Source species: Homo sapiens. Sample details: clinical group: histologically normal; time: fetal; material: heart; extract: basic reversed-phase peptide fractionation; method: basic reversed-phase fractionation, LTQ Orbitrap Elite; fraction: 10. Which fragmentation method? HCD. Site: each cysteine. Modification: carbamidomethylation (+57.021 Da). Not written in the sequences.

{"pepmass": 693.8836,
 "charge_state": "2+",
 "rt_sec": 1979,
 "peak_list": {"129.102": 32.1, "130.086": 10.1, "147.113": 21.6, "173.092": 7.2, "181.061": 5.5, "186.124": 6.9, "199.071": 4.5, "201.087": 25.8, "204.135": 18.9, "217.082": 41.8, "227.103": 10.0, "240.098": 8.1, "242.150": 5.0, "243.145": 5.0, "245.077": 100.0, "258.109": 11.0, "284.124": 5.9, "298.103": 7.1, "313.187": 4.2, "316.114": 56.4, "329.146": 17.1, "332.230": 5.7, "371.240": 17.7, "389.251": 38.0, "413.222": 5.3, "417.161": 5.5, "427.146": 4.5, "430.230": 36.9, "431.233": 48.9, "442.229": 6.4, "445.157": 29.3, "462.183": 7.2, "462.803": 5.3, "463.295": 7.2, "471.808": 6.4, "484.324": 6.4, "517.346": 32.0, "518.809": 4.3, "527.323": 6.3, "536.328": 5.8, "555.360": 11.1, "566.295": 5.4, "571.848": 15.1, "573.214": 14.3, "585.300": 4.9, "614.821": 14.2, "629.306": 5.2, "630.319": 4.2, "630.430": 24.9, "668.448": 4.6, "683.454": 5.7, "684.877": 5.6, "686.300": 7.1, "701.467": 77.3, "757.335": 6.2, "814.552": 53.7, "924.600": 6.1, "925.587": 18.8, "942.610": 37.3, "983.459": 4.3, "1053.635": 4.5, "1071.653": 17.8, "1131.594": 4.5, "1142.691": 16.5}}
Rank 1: DEAEQLALKGGKK [0.50]; DEAEQIALKGGKK [0.50]
These differ only by I and L, which have the same mass.
Ion assignments under the best match:
m/z 129.10: y1-H2O
m/z 130.09: y1-NH3
m/z 147.11: y1
m/z 173.09: int EA-CO
m/z 186.12: int KG
m/z 201.09: int EA
m/z 217.08: a2
m/z 240.10: int EQ-H2O
m/z 242.15: int QL
m/z 243.15: int KGG
m/z 245.08: b2
m/z 258.11: int EQ
m/z 298.10: b3-H2O
m/z 313.19: int QLA
m/z 316.11: b3
m/z 329.15: int AEQ
m/z 332.23: y3
m/z 371.24: y4-H2O
m/z 389.25: y4
m/z 417.16: a4
m/z 427.15: b4-H2O
m/z 442.23: int AEQL
m/z 445.16: b4
m/z 463.30: y9-NH3²⁺
m/z 471.81: y9²⁺
m/z 517.35: y5
m/z 527.32: y10-H2O²⁺
m/z 536.33: y10²⁺
m/z 571.85: y11²⁺
m/z 573.21: b5
m/z 630.43: y6
m/z 684.88: precursor-H2O²⁺
m/z 686.30: b6
m/z 701.47: y7
m/z 757.34: b7
m/z 814.55: y8
m/z 925.59: y9-NH3
m/z 942.61: y9
m/z 1053.64: y10-H2O
m/z 1071.65: y10
m/z 1142.69: y11